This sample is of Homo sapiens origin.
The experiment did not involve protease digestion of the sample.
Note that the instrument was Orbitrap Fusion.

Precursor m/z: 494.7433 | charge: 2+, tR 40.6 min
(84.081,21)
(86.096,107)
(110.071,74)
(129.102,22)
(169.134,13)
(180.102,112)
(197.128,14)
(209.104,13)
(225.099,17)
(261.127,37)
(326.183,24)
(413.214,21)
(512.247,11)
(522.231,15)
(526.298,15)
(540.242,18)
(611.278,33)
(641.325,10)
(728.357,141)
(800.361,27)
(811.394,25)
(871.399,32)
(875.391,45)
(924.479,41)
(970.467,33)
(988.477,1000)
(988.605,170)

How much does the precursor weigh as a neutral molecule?
987.472 Da, which is the difference m/z − 1.00728 multiplied by 2.

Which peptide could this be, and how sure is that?
LM(+15.99)SDLSHAV (0.99)

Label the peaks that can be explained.
86.096 imm(L/I), 110.071 imm(H), 197.128 b2-CH4SO, 261.127 b2, 326.183 y3, 413.214 y4, 526.298 y5, 641.325 y6, 728.357 y7, 800.361 b7, 811.394 y8-CH4SO, 871.399 b8, 875.391 y8, 988.477 prec

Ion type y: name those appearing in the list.
y3, y4, y5, y6, y7 and y8.

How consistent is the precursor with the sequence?
m/z calculated: 494.7420. Resulting error: +2.5 ppm.

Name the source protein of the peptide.
Folliculin-interacting protein 1 (FNIP1, Q8TF40), residues 1027 to 1035.

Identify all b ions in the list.
b2, b7 and b8.